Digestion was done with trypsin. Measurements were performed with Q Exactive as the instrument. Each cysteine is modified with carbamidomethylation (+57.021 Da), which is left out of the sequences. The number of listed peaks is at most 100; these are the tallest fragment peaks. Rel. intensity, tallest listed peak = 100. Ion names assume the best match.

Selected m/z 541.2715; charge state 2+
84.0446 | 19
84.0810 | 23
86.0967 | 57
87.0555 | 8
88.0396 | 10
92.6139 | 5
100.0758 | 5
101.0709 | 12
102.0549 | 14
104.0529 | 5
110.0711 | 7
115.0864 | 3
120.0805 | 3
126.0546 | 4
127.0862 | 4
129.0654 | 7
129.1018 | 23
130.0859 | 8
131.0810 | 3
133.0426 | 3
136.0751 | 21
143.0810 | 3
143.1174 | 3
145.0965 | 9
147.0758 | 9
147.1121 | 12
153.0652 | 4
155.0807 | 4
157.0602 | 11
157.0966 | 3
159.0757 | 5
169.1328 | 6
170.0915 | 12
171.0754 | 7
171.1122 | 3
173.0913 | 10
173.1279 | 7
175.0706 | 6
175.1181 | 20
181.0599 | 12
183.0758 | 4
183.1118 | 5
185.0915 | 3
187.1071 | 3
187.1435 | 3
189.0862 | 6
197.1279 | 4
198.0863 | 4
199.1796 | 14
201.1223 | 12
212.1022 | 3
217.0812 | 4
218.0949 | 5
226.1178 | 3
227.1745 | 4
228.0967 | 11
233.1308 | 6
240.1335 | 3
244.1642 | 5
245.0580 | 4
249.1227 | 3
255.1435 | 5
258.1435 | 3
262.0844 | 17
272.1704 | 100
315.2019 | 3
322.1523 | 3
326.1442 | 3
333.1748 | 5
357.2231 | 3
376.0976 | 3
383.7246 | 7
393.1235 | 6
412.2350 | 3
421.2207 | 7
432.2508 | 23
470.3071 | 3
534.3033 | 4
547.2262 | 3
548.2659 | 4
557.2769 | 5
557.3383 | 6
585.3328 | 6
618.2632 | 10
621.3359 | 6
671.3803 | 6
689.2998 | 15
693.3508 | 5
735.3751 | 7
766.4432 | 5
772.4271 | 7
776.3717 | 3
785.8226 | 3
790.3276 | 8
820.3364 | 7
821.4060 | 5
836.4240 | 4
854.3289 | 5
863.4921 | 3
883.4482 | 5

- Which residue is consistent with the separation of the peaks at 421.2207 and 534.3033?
  Measured gap 113.0826 versus residue mass 113.0841: a match to leucine or isoleucine (L/I).

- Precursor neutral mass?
  Computed: 1080.528 Da. Method: (m/z − 1.00728) × 2.

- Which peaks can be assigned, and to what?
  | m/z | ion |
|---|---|
| 175.12 | y1 +R |
| 322.15 | y2 +M(ox) |
| 421.22 | y3 +V |
| 534.30 | y4 +I |
| 621.34 | y5 +S |
| 735.38 | y6 +N |
| 836.42 | y7 +T |
| 175.07 | b2 +SS |
| 357.22 | y3-64 |
| 470.31 | y4-64 |
| 557.34 | y5-64 |
| 671.38 | y6-64 |
| 772.43 | y7-64 |
| 157.06 | b2-18 |
| 228.10 | b3-18 |
| 147.08 | a2 |
| 86.10 | Imm-L/I |
| 87.06 | Imm-N |
| 104.05 | Imm-M |

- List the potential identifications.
  SSATNSIVM(ox)R
Conf.: near certain, 99%
Further peaks fit a co-eluting peptide: NM(ox)MAACDPR (2+), giving b2 262.08, y2 272.17, b3 393.12, y4 547.23, y5 618.26, y6 689.30, y7 820.34